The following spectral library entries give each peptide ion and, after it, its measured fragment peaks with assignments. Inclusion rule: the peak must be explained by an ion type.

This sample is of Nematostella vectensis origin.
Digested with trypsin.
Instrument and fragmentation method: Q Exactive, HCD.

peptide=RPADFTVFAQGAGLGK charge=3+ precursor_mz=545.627
120.081 100 imm F
129.102 11 y1-H2O
130.086 4 y1-NH3
147.113 5 y1
191.118 11 internal FA-CO
200.103 2 internal AQ
204.134 17 y2
219.113 7 internal FA
317.219 4 y3
335.669 13 b6-H2O(2+)
344.675 4 b6(2+)
374.240 12 y4
385.204 5 b7-H2O(2+)
394.209 4 b7(2+)
440.226 15 b4
445.277 7 y5
502.298 33 y6
587.292 11 b5
613.331 23 y7-NH3
630.358 14 y7
660.348 6 a6
670.330 30 b6-H2O
688.340 34 b6
701.395 30 y8
759.414 21 a7
787.409 47 b7
848.460 24 y9
934.473 10 b8
Match confidence: 0.99

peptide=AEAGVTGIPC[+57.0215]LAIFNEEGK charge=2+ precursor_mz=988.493
201.087 9 b2
228.134 4 internal AGV
272.124 6 b3
329.145 10 b4
329.182 5 internal AGVT
371.173 5 internal IPC[+57.0215]
442.212 8 internal PC[+57.0215]LA
511.248 4 b6-H2O
555.295 5 internal PC[+57.0215]LAI
568.273 7 b7-H2O
576.262 8 y5
586.283 13 b7
639.313 6 y11(2+)
671.372 9 a8
681.357 9 b8-H2O
699.367 11 b8
702.363 4 internal PC[+57.0215]LAIF
723.330 17 y6
836.416 7 y7
907.450 7 y8
1020.540 4 y9
1260.597 6 y11-NH3
1277.619 100 y11
1447.727 9 y13
1448.723 10 y13 M+1
1548.772 12 y14
Match confidence: 0.99